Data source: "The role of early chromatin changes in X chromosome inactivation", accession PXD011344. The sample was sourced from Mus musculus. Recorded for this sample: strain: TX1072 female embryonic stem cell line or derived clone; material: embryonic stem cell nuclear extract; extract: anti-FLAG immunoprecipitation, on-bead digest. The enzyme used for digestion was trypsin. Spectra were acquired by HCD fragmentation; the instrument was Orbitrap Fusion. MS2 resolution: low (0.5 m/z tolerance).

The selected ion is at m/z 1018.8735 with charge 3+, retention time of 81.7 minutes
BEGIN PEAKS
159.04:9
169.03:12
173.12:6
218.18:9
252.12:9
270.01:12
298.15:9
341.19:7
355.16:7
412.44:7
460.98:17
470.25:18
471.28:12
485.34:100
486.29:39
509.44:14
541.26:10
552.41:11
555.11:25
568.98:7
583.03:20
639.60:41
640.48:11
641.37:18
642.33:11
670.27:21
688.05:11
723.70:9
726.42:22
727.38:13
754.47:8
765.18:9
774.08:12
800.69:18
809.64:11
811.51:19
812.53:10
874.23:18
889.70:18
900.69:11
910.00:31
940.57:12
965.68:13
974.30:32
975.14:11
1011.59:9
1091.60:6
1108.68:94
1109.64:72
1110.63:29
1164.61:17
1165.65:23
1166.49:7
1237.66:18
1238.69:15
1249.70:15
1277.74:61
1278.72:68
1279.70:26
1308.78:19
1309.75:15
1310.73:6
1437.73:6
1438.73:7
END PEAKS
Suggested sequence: WQRPASPPPFLPATAEAEPAEGLGVPGLAK [near certain]
Calculated mass: 3053.5975 Da | Backbone bonds with an ion: 20 of 29 | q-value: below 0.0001 | Protein: Taperin (Tprn, A2AI08) | Residues: 452-481 | Taxon: Mus musculus | Precursor neutral mass: 3053.599 Da | Stretches of unproven order: W1-S6, G24-V25, P26-L28, A29-K30
Peak annotations:
BEGIN PEAKS
159.04:9 = W immonium
169.03:12 = unknown
173.12:6 = unknown
218.18:9 = y2
252.12:9 = unknown
270.01:12 = unknown
298.15:9 = b2-NH3
341.19:7 = unknown
355.16:7 = unknown
412.44:7 = b7^2
460.98:17 = b8^2
470.25:18 = unknown
471.28:12 = unknown
485.34:100 = y5
486.29:39 = y5 13C
509.44:14 = b9^2
541.26:10 = unknown
552.41:11 = unknown
555.11:25 = y12^2
568.98:7 = unknown
583.03:20 = b10^2
639.60:41 = b11^2
640.48:11 = unknown
641.37:18 = y7
642.33:11 = unknown
670.27:21 = unknown
688.05:11 = b12^2
723.70:9 = b13^2
726.42:22 = b6
727.38:13 = b6 13C
754.47:8 = y8
765.18:9 = unknown
774.08:12 = b14^2
800.69:18 = b15-H2O^2
809.64:11 = b15^2
811.51:19 = y9
812.53:10 = y9 13C
874.23:18 = b16^2
889.70:18 = y19^2
900.69:11 = b17-H2O^2
910.00:31 = unknown
940.57:12 = y10
965.68:13 = unknown
974.30:32 = b18^2
975.14:11 = unknown
1011.59:9 = y11
1091.60:6 = y12-NH3
1108.68:94 = y12
1109.64:72 = y12 13C
1110.63:29 = unknown
1164.61:17 = b10
1165.65:23 = unknown
1166.49:7 = unknown
1237.66:18 = y13
1238.69:15 = y13 13C
1249.70:15 = a11
1277.74:61 = b11
1278.72:68 = unknown
1279.70:26 = unknown
1308.78:19 = y14
1309.75:15 = y14 13C
1310.73:6 = unknown
1437.73:6 = y15
1438.73:7 = y15 13C
END PEAKS